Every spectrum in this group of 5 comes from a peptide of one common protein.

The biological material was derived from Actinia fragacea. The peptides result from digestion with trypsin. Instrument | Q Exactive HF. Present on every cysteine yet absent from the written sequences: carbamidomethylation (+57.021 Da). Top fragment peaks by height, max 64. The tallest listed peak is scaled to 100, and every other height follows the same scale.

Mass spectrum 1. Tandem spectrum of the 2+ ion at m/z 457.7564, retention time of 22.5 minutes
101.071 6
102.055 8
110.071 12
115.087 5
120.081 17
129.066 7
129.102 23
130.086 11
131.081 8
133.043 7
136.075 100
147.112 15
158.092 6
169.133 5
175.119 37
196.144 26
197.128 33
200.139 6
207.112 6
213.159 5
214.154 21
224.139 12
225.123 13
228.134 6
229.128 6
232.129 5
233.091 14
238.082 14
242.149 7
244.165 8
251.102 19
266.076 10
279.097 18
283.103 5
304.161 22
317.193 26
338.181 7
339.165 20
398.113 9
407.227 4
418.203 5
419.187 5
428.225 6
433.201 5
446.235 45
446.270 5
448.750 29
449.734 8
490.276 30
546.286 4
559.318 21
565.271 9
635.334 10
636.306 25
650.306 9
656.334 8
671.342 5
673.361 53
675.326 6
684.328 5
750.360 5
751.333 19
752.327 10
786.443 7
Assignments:
101.071: a1
102.055: Imm-E
158.092: y1-17
175.119: y1
214.154: a2
224.139: b2-18
225.123: b2-17
229.128: y2-17
242.149: b2
317.193: y3
338.181: b3-18
339.165: b3-17
428.225: y4-18
446.235: y4
448.750: prec-18^2
559.318: y5
656.334: y6-17
673.361: y6
786.443: y7
Putative IDs:
- QLNIEAAR (0.99)

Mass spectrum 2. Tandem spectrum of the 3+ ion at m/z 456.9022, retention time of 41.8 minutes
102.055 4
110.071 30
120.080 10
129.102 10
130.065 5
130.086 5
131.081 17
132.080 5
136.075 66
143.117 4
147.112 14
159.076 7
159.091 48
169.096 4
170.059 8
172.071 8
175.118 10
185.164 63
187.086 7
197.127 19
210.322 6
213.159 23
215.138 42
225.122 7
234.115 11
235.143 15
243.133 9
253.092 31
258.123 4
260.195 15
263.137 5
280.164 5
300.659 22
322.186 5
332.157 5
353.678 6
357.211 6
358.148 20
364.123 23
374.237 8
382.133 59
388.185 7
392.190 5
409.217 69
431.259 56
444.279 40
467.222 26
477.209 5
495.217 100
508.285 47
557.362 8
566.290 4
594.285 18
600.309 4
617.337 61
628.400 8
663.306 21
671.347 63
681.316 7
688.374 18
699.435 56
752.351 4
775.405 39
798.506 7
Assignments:
102.055: Imm-E
110.071: Imm-H
129.102: y1-18
130.086: y1-17
131.081: int SA-28
147.112: y1
159.076: int SA
159.091: Imm-W
172.071: int GN
185.164: int IV-28
213.159: int IV
215.138: int EI-28
225.122: int EI-18
243.133: int EI
253.092: b2
258.123: int AW
260.195: y2
300.659: y5-17^2
332.157: b6-18^2
357.211: y3-17
358.148: int WGN
364.123: b3-18
374.237: y3
382.133: b3
431.259: y4
467.222: a4
477.209: b4-18
495.217: b4
566.290: a5
594.285: b5
600.309: y5-17
617.337: y5
663.306: b6-18
671.347: y6-17
681.316: b6
688.374: y6
752.351: b7
775.405: y7
Putative IDs:
- HDEIVSAWGNLK (0.99)

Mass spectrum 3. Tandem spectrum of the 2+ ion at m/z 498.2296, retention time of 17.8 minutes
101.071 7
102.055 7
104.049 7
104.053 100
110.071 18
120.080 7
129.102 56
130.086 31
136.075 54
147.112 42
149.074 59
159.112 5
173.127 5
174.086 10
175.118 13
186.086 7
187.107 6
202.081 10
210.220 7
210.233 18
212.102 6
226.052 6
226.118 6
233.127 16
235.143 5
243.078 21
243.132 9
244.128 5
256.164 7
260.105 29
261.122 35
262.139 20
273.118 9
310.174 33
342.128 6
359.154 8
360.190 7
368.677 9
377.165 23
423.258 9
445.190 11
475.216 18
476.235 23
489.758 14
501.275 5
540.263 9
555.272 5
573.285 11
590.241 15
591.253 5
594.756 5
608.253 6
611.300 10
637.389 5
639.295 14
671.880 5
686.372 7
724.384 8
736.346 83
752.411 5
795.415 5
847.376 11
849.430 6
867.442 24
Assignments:
101.071: Imm-Q
104.053: Imm-M
129.102: y1-18
130.086: y1-17
136.075: Imm-Y
147.112: y1
226.118: int QP
233.127: int PY-28
243.078: b2-17
244.128: y2-18
260.105: b2
261.122: int PY
262.139: y2
359.154: y3-18
360.190: int PYV
368.677: y6^2
377.165: y3
475.216: int PYVD
476.235: y4
590.241: int PYVDD
639.295: y5
736.346: y6
847.376: y7-17
Putative IDs:
- MQPYVDDK (0.99)
Likely co-fragmented peptide: KDDTLLYK/2 at m/z 498.27, with y2 310.174, y3 423.258, b5 573.285, y5 637.389, b6 686.372, y6 752.411, b7 849.430, y7 867.442

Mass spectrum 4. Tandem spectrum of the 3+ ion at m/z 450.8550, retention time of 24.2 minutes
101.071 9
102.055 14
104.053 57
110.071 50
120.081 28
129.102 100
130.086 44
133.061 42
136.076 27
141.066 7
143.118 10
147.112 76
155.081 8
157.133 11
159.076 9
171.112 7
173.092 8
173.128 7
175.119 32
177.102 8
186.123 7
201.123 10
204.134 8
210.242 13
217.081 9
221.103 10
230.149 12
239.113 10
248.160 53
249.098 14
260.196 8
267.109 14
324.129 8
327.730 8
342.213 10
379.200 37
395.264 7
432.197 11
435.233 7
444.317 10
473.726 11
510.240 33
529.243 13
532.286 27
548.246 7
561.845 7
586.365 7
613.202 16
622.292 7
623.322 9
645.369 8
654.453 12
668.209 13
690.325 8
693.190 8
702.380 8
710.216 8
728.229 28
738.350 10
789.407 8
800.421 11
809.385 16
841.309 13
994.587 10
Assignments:
102.055: Imm-E
104.053: Imm-M
110.071: Imm-H
129.102: y1-18
130.086: y1-17
147.112: y1
230.149: y2-18
239.113: int EH-28
248.160: y2
249.098: int EH-18
267.109: int EH
324.129: int HAD
379.200: y3
473.726: y8^2
510.240: y4
529.243: y9-18^2
613.202: b5
623.322: y5
710.216: b6-18
728.229: b6
738.350: y6
809.385: y7
841.309: b7
Putative IDs:
- DCEHADIMMTK (0.99)

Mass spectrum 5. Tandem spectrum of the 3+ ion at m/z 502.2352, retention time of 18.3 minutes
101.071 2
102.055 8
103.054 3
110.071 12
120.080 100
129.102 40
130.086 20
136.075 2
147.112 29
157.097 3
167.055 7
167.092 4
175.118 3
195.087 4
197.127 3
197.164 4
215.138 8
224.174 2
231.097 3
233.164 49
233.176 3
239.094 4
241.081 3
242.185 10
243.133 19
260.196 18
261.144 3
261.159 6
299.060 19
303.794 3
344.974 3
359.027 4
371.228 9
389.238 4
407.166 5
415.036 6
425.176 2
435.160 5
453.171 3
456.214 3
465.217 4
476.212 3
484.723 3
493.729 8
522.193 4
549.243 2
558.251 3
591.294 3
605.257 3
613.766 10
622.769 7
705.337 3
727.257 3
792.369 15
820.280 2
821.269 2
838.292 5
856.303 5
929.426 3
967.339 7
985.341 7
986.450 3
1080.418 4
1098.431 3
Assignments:
102.055: Imm-E
110.071: Imm-H
120.080: Imm-F
129.102: y1-18
130.086: y1-17
147.112: y1
167.092: int GH-28
195.087: int GH
215.138: int IE-28
233.164: a2
242.185: y2-18
243.133: int IE
260.196: y2
261.159: b2
371.228: y3-18
389.238: y3
453.171: int EEGH
456.214: y8-18^2
465.217: y8^2
484.723: y9-18^2
493.729: y9^2
549.243: y10-18^2
558.251: y10^2
591.294: y5
613.766: y11-18^2
622.769: y11^2
705.337: y6
792.369: y7
929.426: y8
986.450: y9
Putative IDs:
- FIEEGHSNSDEIK (0.99)

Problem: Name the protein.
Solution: Spectrin alpha chain, non-erythrocytic 1-like (LOC116308157, A0A6P8J9G7, Actinia tenebrosa).